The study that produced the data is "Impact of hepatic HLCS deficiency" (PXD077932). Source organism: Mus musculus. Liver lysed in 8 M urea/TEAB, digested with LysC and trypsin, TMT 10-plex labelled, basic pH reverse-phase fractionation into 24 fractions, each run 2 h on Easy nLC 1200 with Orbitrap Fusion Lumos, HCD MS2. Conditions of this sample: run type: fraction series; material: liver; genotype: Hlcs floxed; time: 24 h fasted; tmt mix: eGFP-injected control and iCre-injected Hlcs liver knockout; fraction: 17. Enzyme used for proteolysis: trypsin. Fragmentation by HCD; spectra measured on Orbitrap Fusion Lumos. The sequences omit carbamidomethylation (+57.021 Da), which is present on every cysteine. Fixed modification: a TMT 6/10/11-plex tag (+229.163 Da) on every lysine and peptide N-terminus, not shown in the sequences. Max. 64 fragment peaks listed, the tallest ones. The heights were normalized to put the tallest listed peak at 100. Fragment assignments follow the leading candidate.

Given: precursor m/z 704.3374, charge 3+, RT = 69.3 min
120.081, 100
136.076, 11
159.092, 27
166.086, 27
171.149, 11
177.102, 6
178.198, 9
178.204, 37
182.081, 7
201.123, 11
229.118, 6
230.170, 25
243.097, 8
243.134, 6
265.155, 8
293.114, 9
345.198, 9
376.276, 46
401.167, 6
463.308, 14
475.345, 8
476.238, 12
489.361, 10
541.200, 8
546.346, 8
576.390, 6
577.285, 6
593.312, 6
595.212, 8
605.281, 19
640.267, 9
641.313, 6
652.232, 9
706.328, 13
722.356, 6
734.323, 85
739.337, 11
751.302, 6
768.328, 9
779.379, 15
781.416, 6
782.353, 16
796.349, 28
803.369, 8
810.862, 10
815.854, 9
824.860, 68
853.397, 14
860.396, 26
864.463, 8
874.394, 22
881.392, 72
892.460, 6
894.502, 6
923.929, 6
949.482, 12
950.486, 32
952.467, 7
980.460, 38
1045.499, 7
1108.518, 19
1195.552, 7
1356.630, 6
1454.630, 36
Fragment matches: 120.081 (immonium F), 166.086 (y1), 230.170 (intact tag), 265.155 (y2), 345.198 (b1), 476.238 (b2), 577.285 (a3), 605.281 (b3), 706.328 (a4), 734.323 (b4), 796.349 (b12²⁺), 815.854 (b13-H2O²⁺), 824.860 (b13²⁺), 853.397 (a5), 874.394 (b14²⁺), 881.392 (b5), 923.929 (b15²⁺), 952.467 (a6), 980.460 (b6), 1108.518 (b7), 1195.552 (b8), 1454.630 (b11)
Leading candidate: DMEEFVQSSGDHGVVVF
Match confidence: 99%
Could also be: none in contention
Modifications: only the fixed ones; Calculated monoisotopic mass: 2109.9880 Da; Peptide ends: one end was not made by the enzyme; Order taken from the database: S9-D11